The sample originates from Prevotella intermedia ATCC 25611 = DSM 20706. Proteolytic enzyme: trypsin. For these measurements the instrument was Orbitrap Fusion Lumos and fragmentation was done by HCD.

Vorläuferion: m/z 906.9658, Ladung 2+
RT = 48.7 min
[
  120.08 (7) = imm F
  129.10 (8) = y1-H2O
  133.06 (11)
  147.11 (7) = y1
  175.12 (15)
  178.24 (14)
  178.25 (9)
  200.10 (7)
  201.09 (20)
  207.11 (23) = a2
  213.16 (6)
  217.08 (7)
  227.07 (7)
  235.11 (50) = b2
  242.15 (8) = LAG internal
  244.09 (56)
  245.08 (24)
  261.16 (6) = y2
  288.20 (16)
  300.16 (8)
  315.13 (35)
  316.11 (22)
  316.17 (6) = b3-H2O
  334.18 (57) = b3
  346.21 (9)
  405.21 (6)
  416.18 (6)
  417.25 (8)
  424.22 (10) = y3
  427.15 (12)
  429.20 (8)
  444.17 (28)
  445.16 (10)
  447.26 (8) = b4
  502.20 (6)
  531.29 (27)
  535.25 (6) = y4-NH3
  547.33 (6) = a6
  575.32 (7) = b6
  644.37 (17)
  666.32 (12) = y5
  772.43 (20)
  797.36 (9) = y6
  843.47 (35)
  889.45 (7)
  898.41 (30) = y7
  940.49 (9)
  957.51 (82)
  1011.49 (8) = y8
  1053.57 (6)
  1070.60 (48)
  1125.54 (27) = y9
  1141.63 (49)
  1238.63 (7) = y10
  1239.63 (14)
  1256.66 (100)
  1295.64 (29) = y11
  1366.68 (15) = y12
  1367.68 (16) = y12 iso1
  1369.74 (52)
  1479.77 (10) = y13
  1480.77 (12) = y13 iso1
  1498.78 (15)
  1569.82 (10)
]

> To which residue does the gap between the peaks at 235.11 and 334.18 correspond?
The step is 99.07; valine (V) has residue mass 99.07 and matches it.

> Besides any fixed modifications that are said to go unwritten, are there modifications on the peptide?
No modification to report.

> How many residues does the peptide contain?
Number of residues: 16.

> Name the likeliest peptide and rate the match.
SFVLAGINITMNQYNK (prob. 99%)
Probably co-isolated: DQAEIDALNAQINELR [z=2] - y1 175.12, b2 244.09, y2 288.20, b3 315.13, y3 417.25, b4 444.17, y4 531.29, y5 644.37, y6 772.43, y7 843.47, y8 957.51, y9 1070.60, y10 1141.63, y11 1256.66, y12 1369.74, y13 1498.78, y14 1569.82